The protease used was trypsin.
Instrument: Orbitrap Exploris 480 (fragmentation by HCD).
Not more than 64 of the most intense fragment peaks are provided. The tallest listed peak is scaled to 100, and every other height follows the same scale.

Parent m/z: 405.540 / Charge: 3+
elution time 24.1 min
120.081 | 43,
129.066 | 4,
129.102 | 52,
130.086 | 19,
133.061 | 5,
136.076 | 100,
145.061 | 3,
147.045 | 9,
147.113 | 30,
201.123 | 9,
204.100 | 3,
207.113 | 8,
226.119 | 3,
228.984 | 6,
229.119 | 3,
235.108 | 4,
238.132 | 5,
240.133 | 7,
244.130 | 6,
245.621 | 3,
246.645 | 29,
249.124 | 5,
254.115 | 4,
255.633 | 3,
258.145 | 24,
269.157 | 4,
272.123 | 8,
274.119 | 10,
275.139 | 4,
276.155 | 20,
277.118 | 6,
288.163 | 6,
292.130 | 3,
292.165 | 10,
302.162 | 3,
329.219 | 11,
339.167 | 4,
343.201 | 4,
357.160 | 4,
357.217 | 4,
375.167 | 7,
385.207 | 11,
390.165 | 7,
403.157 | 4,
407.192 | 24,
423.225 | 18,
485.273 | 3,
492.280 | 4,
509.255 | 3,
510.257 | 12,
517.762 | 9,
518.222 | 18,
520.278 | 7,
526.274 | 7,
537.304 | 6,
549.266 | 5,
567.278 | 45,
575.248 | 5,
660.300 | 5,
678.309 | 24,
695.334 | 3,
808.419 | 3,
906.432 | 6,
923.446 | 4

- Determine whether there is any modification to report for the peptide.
  No.

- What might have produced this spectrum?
  YKDLQGSFEK
Match confidence: 0.99
Competing matches: none

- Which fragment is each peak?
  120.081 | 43 F immonium,
129.066 | 4 ?,
129.102 | 52 y1-H2O,
130.086 | 19 y1-NH3,
133.061 | 5 ?,
136.076 | 100 Y immonium,
145.061 | 3 int GS,
147.045 | 9 ?,
147.113 | 30 y1,
201.123 | 9 int DL-CO,
204.100 | 3 b3^2+,
207.113 | 8 int SF-CO,
226.119 | 3 ?,
228.984 | 6 ?,
229.119 | 3 int DL,
235.108 | 4 int SF,
238.132 | 5 ?,
240.133 | 7 ?,
244.130 | 6 int KD,
245.621 | 3 ?,
246.645 | 29 ?,
249.124 | 5 int FE-CO,
254.115 | 4 ?,
255.633 | 3 y4^2+,
258.145 | 24 y2-H2O,
269.157 | 4 ?,
272.123 | 8 ?,
274.119 | 10 int GSF-H2O,
275.139 | 4 b2-NH3,
276.155 | 20 y2,
277.118 | 6 int FE,
288.163 | 6 ?,
292.130 | 3 int GSF,
292.165 | 10 b2,
302.162 | 3 ?,
329.219 | 11 ?,
339.167 | 4 y6-H2O^2+,
343.201 | 4 ?,
357.160 | 4 ?,
357.217 | 4 ?,
375.167 | 7 ?,
385.207 | 11 ?,
390.165 | 7 b3-NH3,
403.157 | 4 ?,
407.192 | 24 b3,
423.225 | 18 y3,
485.273 | 3 int KDLQ,
492.280 | 4 a4,
509.255 | 3 ?,
510.257 | 12 y4,
517.762 | 9 y9-NH3^2+,
518.222 | 18 ?,
520.278 | 7 b4,
526.274 | 7 y9^2+,
537.304 | 6 ?,
549.266 | 5 y5-H2O,
567.278 | 45 y5,
575.248 | 5 ?,
660.300 | 5 ?,
678.309 | 24 y6-NH3,
695.334 | 3 y6,
808.419 | 3 y7,
906.432 | 6 ?,
923.446 | 4 y8

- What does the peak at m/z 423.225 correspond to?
  At m/z 423.225: y3, corresponding to the last 3 residues (FEK), charge 1+.

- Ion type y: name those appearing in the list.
  y1, y2, y3, y4, y5, y6, y7, y8 and y9.